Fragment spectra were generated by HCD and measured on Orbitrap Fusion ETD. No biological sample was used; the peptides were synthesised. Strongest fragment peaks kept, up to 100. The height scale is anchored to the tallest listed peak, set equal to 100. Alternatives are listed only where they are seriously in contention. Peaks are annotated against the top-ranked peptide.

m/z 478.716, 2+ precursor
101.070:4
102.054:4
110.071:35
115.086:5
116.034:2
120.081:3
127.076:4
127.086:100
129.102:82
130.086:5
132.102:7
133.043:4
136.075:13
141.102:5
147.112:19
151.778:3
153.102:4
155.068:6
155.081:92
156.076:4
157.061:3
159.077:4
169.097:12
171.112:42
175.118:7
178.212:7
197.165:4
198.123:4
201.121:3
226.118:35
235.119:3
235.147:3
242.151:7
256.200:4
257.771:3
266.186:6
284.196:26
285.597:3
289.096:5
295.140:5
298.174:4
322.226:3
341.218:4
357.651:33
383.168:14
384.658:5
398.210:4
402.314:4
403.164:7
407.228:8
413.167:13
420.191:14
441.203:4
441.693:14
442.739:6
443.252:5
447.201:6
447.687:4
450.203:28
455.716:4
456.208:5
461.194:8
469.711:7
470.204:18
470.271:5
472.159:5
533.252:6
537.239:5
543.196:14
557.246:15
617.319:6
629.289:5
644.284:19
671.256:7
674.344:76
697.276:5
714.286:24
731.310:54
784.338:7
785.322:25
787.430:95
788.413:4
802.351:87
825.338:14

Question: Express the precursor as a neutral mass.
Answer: Neutral mass: 955.417 Da; formula: (m/z − 1.00728) × 2.

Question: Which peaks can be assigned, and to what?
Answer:
y1 +L	132.102
y3 +C[Carbamidomethyl]Q	420.191
y4 +H	557.246
y5 +S	644.284
y6 +S	731.310
y7 +A	802.351
y8²⁺ +P	450.203
b2 +GP	155.081
b3 +A	226.118
b6 +SSH	537.239
b7 +C[Carbamidomethyl]	697.276
b8 +Q	825.338
b8²⁺	413.167
y2-H2O	242.151
y3-NH3	403.164
y6-NH3	714.286
y6-NH3²⁺	357.651
y7-H2O	784.338
y7-NH3	785.322
y8-H2O²⁺	441.203
y8-NH3²⁺	441.693
b4-H2O	295.140
a2	127.086
a3	198.123
precursor-H2O²⁺	469.711
precursor-NH3²⁺	470.204
PA-CO internal	141.102
AS internal	159.077
PA internal	169.097
C[Carbamidomethyl]Q internal	289.096
ASSH internal	383.168
SSHC[Carbamidomethyl] internal	472.159
imm(Q)	101.070
imm(H)	110.071
imm(C(cam))	133.043

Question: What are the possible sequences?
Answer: GPASSHC[Carbamidomethyl]QL
Certainty: 0.99